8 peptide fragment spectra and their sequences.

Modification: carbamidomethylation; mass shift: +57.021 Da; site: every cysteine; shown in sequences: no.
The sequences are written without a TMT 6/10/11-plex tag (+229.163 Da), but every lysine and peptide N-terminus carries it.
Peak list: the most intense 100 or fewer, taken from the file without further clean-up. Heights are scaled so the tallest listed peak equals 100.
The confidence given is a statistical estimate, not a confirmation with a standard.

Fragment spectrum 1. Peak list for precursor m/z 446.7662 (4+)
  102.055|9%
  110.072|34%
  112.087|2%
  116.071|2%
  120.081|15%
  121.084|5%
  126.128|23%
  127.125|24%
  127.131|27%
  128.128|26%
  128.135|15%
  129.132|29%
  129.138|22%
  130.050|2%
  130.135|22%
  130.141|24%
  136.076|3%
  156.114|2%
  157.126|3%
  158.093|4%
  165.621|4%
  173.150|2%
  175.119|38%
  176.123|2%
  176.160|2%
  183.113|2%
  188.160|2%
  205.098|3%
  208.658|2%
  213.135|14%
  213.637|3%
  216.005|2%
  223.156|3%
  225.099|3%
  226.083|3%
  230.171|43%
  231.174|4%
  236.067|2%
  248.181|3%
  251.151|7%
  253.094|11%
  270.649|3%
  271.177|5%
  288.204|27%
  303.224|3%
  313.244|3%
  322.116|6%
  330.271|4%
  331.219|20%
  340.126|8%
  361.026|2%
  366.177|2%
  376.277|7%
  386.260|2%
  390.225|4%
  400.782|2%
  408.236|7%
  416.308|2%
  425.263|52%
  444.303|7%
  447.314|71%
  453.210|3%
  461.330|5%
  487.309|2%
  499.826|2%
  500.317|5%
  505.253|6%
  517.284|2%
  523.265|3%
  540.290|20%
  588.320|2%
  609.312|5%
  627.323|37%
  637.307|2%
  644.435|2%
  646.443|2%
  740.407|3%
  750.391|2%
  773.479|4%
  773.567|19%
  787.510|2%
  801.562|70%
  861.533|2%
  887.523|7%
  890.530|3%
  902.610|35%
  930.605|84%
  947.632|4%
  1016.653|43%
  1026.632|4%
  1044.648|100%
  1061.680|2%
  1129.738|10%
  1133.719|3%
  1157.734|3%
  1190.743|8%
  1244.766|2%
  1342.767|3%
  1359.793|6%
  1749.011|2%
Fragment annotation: 175.119: y1, 288.204: y2, 425.263: y3, 213.135: y3^2+, 540.290: y4, 270.649: y4^2+, 627.323: y5, 740.407: y6, 331.219: b1, 444.303: b2, 801.562: b3, 930.605: b4, 1044.648: b5, 1157.734: b6, 1244.766: b7, 1359.793: b8, 158.093: y1-NH3, 271.177: y2-NH3, 408.236: y3-NH3, 523.265: y4-NH3, 609.312: y5-H2O, 1026.632: b5-H2O, 1342.767: b8-NH3, 303.224: a1, 416.308: a2, 773.567: a3, 902.610: a4, 1016.653: a5, 1129.738: a6, 223.156: HL-CO internal, 225.099: DH-CO internal, 251.151: HL internal, 253.094: DH internal, 322.116: SDH-H2O internal, 340.126: SDH internal, 366.177: DHL internal, 453.210: LSDH internal, 487.309: KE internal, 102.055: imm(E), 110.072: imm(H), 112.087: imm(R-NH3), 230.171: cleaved tag, 126.128: reporter, 127.125: reporter, 127.131: reporter, 128.128: reporter, 128.135: reporter, 129.132: reporter, 129.138: reporter, 130.135: reporter, 130.141: reporter, 176.123: y1 13C, 213.637: y3^2+ 13C, 231.174: cleaved tag 13C
Top candidate: TLKENLSDHLR [confident]

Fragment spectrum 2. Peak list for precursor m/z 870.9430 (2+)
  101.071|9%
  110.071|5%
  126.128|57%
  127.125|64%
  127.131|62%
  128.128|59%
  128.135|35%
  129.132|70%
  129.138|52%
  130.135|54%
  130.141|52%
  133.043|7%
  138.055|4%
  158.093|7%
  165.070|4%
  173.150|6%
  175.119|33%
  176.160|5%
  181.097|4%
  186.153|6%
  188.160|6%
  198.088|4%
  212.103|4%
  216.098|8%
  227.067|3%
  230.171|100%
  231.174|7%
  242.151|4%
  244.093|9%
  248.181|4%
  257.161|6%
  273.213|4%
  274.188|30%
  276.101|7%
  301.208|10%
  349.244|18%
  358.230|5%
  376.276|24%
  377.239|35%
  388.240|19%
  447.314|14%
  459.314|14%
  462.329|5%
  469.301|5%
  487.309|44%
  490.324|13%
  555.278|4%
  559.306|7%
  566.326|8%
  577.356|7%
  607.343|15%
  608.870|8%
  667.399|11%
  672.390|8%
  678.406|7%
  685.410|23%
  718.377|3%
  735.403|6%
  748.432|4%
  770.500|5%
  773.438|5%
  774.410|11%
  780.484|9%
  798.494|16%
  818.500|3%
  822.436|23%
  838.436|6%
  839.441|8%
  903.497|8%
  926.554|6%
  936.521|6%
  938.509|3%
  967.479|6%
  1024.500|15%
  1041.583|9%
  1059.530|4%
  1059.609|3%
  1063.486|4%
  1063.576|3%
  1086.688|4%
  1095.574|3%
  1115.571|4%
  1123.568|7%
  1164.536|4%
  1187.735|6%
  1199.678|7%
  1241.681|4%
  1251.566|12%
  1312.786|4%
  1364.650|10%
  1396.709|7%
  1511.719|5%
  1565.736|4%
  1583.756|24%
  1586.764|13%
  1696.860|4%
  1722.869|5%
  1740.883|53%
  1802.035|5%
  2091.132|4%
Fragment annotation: 175.119: y1, 274.188: y2, 774.410: y7, 1063.486: y9, 1164.536: y10, 1251.566: y11, 1364.650: y12, 377.239: b1, 490.324: b2, 577.356: b3, 678.406: b4, 838.436: b5, 967.479: b6, 1024.500: b7, 1123.568: b8, 158.093: y1-NH3, 257.161: y2-NH3, 349.244: a1, 462.329: a2, 1095.574: a8, 1740.883: prec, 133.043: imm(C(cam)), 230.171: cleaved tag, 126.128: reporter, 127.125: reporter, 127.131: reporter, 128.128: reporter, 128.135: reporter, 129.132: reporter, 129.138: reporter, 130.135: reporter, 130.141: reporter, 231.174: cleaved tag 13C
Top candidate: FLSTCEGVNTEVR [confident]

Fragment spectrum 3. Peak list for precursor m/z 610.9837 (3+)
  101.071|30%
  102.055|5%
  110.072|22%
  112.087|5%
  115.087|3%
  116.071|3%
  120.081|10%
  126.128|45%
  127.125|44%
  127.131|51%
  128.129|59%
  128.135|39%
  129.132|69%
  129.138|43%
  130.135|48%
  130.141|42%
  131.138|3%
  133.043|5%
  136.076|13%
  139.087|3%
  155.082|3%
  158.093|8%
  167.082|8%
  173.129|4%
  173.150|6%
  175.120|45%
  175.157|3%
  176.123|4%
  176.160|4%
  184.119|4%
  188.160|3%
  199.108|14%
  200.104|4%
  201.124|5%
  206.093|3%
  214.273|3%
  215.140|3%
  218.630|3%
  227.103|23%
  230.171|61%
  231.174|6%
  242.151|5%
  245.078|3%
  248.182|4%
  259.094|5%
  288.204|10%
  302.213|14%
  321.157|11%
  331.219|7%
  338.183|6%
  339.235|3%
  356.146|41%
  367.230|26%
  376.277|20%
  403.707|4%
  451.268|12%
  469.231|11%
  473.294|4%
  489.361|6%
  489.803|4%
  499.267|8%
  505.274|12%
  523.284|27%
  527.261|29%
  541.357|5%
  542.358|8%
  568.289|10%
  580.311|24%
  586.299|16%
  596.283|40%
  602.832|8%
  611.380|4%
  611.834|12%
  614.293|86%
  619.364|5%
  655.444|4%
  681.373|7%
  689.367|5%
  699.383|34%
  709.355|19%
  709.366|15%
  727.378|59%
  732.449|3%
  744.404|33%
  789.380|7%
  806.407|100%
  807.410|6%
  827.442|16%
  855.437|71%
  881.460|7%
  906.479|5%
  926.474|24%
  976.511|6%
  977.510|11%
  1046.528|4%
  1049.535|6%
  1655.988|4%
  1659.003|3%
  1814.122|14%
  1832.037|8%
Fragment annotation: 175.120: y1, 338.183: y2, 451.268: y3, 580.311: y4, 709.355: y5, 806.407: y6, 403.707: y6^2+, 976.511: y8, 367.230: b1, 184.119: b1^2+, 527.261: b2, 614.293: b3, 727.378: b4, 855.437: b5, 926.474: b6, 158.093: y1-NH3, 321.157: y2-NH3, 789.380: y6-NH3, 596.283: b3-H2O, 709.366: b4-H2O, 339.235: a1, 499.267: a2, 586.299: a3, 699.383: a4, 827.442: a5, 173.129: SL-CO internal, 199.108: PE-CO internal, 200.104: QA internal, 201.124: SL internal, 227.103: PE internal, 242.151: LQ internal, 259.094: EE internal, 356.146: PEE internal, 469.231: PEEI internal, 101.071: imm(Q), 102.055: imm(E), 110.072: imm(H), 112.087: imm(R-NH3), 133.043: imm(C(cam)), 136.076: imm(Y), 230.171: cleaved tag, 126.128: reporter, 127.125: reporter, 127.131: reporter, 128.129: reporter, 128.135: reporter, 129.132: reporter, 129.138: reporter, 130.135: reporter, 130.141: reporter, 131.138: reporter, 176.123: y1 13C, 231.174: cleaved tag 13C, 807.410: y6 13C
Top candidate: HCSLQAVPEEIYR [confident]

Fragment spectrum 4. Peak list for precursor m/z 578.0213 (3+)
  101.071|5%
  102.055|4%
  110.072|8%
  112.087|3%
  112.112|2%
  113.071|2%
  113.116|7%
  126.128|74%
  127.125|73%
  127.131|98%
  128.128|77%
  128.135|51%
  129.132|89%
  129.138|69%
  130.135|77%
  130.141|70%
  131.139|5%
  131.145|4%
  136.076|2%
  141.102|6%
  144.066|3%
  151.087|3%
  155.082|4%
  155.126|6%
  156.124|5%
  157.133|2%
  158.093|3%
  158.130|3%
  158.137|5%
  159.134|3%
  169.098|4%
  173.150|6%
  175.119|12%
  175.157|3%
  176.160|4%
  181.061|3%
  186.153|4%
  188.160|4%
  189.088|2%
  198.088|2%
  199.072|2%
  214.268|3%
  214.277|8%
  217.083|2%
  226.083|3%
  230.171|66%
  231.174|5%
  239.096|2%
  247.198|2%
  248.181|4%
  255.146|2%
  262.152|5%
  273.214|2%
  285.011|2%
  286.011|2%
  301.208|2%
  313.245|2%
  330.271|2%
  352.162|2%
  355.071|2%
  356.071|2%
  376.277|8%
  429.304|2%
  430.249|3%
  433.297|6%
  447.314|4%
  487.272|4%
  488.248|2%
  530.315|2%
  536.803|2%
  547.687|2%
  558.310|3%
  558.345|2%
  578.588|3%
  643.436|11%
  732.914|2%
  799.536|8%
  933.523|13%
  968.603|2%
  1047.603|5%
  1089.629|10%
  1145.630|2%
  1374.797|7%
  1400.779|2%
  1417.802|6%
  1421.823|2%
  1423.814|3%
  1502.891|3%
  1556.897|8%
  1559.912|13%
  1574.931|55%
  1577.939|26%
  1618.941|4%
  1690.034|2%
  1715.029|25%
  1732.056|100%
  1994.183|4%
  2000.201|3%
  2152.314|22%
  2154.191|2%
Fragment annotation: 376.277: y1, 447.314: y2, 643.436: y4, 799.536: y5, 1145.630: y8, 933.523: b4, 1089.629: b5, 429.304: y2-H2O, 536.803: b5-NH3^2+, 1732.056: prec, 112.087: imm(R-NH3), 230.171: cleaved tag, 126.128: reporter, 127.125: reporter, 127.131: reporter, 128.128: reporter, 128.135: reporter, 129.132: reporter, 129.138: reporter, 130.135: reporter, 130.141: reporter, 131.139: reporter, 131.145: reporter, 231.174: cleaved tag 13C
Top candidate: KACDRPVAK [fairly confident]

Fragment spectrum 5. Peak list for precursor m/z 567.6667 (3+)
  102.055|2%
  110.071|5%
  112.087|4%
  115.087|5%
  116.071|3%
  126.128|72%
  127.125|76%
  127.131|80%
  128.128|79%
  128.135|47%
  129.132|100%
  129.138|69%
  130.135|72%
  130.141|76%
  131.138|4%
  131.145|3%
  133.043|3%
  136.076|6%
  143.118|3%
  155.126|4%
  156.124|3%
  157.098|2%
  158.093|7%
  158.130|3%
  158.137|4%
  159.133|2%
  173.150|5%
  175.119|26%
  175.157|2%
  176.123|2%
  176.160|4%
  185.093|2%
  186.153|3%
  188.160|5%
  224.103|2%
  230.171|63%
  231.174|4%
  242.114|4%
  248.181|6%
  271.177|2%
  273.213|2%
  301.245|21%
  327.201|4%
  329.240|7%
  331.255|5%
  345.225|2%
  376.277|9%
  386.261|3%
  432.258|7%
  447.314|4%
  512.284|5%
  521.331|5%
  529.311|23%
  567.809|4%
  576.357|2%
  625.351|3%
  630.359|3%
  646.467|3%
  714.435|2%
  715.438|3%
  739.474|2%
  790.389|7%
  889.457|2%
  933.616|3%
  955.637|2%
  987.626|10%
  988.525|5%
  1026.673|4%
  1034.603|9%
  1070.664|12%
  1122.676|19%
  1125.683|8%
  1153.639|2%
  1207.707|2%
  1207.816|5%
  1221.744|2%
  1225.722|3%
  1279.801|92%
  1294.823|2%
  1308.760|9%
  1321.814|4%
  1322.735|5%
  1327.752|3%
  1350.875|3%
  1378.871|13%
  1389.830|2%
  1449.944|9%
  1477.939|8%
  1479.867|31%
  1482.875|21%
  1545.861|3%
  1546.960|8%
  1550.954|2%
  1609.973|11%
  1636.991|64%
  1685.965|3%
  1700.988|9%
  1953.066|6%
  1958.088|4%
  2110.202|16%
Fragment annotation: 376.277: y1, 447.314: y2, 576.357: y3, 933.616: y4, 1225.722: y6, 329.240: b1, 1207.707: y6-H2O, 1308.760: y7-CH4SO, 301.245: a1, 1700.988: prec, 102.055: imm(E), 136.076: imm(Y), 230.171: cleaved tag, 126.128: reporter, 127.125: reporter, 127.131: reporter, 128.128: reporter, 128.135: reporter, 129.132: reporter, 129.138: reporter, 130.135: reporter, 130.141: reporter, 131.138: reporter, 131.145: reporter, 231.174: cleaved tag 13C
Top candidate: VM(ox)YEKEAK [fairly confident]

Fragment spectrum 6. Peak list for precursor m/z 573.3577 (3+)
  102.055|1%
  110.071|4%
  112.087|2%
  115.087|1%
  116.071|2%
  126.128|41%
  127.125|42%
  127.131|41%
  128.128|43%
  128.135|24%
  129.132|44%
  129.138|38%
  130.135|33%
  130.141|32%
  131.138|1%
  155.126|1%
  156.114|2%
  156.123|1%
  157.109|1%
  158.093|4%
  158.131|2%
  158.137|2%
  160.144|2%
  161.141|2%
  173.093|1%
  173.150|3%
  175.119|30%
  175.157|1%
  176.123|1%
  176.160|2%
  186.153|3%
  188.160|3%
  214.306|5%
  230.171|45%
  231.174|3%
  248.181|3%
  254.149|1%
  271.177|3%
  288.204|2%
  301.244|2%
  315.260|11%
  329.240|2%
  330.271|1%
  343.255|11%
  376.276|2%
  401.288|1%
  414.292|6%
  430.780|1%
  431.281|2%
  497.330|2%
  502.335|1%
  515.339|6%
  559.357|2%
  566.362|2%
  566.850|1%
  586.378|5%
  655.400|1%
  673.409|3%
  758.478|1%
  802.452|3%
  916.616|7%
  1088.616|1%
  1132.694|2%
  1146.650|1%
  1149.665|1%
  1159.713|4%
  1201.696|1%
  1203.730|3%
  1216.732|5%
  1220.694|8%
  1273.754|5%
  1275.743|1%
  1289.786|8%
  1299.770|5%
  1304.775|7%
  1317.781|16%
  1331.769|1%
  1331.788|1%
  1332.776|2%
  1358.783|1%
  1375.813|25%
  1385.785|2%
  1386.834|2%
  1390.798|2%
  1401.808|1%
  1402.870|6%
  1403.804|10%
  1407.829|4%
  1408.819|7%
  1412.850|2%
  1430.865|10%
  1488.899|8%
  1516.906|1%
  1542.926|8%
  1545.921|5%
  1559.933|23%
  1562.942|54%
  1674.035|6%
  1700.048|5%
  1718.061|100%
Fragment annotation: 175.119: y1, 288.204: y2, 401.288: y3, 502.335: y4, 559.357: y5, 916.616: y6, 1132.694: y8, 566.850: y8^2+, 1203.730: y9, 1304.775: y10, 1375.813: y11, 343.255: b1, 414.292: b2, 515.339: b3, 586.378: b4, 673.409: b5, 802.452: b6, 1159.713: b7, 1216.732: b8, 1317.781: b9, 1430.865: b10, 157.109: y1-H2O, 158.093: y1-NH3, 271.177: y2-NH3, 1358.783: y11-NH3, 497.330: b3-H2O, 655.400: b5-H2O, 1299.770: b9-H2O, 1412.850: b10-H2O, 315.260: a1, 1289.786: a9, 1402.870: a10, 1718.061: prec, 102.055: imm(E), 112.087: imm(R-NH3), 230.171: cleaved tag, 126.128: reporter, 127.125: reporter, 127.131: reporter, 128.128: reporter, 128.135: reporter, 129.132: reporter, 129.138: reporter, 130.135: reporter, 130.141: reporter, 131.138: reporter, 176.123: y1 13C, 231.174: cleaved tag 13C
Top candidate: IATASEKGTLIR [confident]

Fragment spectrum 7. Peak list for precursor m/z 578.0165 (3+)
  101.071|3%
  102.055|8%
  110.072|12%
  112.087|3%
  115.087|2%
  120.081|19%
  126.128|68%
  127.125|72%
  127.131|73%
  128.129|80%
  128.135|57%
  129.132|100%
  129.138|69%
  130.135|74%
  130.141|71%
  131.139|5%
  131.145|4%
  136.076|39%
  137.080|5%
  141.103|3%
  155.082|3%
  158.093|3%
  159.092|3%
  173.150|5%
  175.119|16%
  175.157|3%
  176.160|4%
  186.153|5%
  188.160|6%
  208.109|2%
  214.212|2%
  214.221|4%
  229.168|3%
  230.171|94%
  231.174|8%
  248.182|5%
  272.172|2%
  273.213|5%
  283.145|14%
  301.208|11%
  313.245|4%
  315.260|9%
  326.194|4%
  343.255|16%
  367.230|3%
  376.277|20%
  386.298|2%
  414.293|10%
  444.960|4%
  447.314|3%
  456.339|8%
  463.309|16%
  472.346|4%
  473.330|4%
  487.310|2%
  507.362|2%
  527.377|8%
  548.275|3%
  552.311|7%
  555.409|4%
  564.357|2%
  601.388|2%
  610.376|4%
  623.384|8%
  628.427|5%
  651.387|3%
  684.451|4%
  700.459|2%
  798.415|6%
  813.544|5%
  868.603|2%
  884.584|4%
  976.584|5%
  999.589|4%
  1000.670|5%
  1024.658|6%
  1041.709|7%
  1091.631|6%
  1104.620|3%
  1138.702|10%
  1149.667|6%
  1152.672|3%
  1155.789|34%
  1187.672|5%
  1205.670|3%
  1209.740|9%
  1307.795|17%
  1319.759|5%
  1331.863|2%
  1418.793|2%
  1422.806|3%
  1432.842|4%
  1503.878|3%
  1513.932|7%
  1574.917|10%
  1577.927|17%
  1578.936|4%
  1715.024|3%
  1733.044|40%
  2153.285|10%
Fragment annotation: 175.119: y1, 1104.620: y7, 1205.670: y8, 301.208: b1, 414.293: b2, 527.377: b3, 628.427: b4, 158.093: y1-NH3, 1187.672: y8-H2O, 273.213: a1, 386.298: a2, 102.055: imm(E), 112.087: imm(R-NH3), 230.171: cleaved tag, 126.128: reporter, 127.125: reporter, 127.131: reporter, 128.129: reporter, 128.135: reporter, 129.132: reporter, 129.138: reporter, 130.135: reporter, 130.141: reporter, 131.139: reporter, 131.145: reporter, 231.174: cleaved tag 13C
Top candidate: AILTESENKLR [fairly confident]

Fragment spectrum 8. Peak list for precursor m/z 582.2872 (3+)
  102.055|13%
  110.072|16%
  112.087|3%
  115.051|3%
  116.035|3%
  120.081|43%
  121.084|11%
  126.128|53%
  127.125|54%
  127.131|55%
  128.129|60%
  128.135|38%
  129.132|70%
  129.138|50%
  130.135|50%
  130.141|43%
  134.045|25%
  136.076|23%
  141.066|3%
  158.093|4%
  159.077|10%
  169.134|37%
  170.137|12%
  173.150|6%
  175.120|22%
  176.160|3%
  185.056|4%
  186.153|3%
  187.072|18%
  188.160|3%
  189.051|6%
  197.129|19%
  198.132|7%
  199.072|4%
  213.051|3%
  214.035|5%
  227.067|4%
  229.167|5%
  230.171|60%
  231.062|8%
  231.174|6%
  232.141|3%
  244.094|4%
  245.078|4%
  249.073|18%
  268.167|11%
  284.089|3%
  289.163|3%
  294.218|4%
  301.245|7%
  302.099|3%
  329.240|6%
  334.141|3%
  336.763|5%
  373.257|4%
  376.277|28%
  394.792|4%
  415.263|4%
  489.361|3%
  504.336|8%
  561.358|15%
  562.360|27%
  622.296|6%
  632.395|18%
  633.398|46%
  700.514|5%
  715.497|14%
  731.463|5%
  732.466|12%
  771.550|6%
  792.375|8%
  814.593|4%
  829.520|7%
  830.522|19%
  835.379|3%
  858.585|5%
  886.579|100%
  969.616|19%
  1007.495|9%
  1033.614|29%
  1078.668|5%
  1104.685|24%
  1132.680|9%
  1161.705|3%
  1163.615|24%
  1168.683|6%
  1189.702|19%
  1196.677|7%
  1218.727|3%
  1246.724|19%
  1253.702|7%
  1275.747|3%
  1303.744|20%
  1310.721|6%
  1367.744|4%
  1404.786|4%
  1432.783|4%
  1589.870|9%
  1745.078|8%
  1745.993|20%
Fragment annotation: 134.045: y1, 249.073: y2, 294.218: b1^2+, 700.514: b2, 771.550: b3, 886.579: b4, 1033.614: b5, 1196.677: b6, 1253.702: b7, 1310.721: b8, 1367.744: b9, 116.035: y1-H2O, 231.062: y2-H2O, 969.616: b5-CH4SO, 1132.680: b6-CH4SO, 1189.702: b7-CH4SO, 1246.724: b8-CH4SO, 1303.744: b9-CH4SO, 1432.783: b10-CH4SO, 858.585: a4, 1168.683: a6, 244.094: GGE internal, 284.089: GED-H2O internal, 302.099: GED internal, 102.055: imm(E), 136.076: imm(Y), 230.171: cleaved tag, 126.128: reporter, 127.125: reporter, 127.131: reporter, 128.129: reporter, 128.135: reporter, 129.132: reporter, 129.138: reporter, 130.135: reporter, 130.141: reporter, 231.174: cleaved tag 13C
Top candidate: KLADM(ox)YGGGEDD [confident]

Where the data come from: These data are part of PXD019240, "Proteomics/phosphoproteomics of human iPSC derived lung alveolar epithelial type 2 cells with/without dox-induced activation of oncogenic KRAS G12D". Organism(s): Homo sapiens. Digestion enzyme: trypsin. MS used: Q Exactive HF-X. Processing: isotope clusters collapsed and converted to charge 1; other peaks left as measured.